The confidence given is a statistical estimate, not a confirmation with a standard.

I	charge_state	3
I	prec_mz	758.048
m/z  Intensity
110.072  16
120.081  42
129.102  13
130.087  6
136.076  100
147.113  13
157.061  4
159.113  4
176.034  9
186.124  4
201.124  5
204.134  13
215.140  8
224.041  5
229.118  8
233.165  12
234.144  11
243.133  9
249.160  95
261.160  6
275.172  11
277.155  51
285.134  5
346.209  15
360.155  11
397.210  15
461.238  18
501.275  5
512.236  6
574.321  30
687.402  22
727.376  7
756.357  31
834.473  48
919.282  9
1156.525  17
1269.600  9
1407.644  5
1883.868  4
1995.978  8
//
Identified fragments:
147.113,y1 +K
234.144,y2 +S
397.210,y3 +Y
512.236,y4 +D
756.357,y6 +PF
1156.525,y10
1269.600,y11 +L
1995.978,y17
277.155,b2 +LY
129.102,y1-18
130.087,y1-17
501.275,b4-18
249.160,a2
201.124,int. SI
215.140,int. LT
233.165,int. IF-28
243.133,int. IE
261.160,int. IF
285.134,int. FH
360.155,int. PFD
110.072,imm(H)
120.081,imm(F)
136.076,imm(Y)
Hits: {"LYIESIFHLTNGQPFDYSK": "90%"}
Modified residues: none
Calculated monoisotopic mass: 2271.1212 Da
Organism: Bacillus subtilis
Precursor neutral mass: 2271.122 Da

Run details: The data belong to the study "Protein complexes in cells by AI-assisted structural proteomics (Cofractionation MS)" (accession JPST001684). Source organism: Bacillus subtilis subsp. subtilis str. 168. The digest was prepared with trypsin. These spectra were measured on Q Exactive.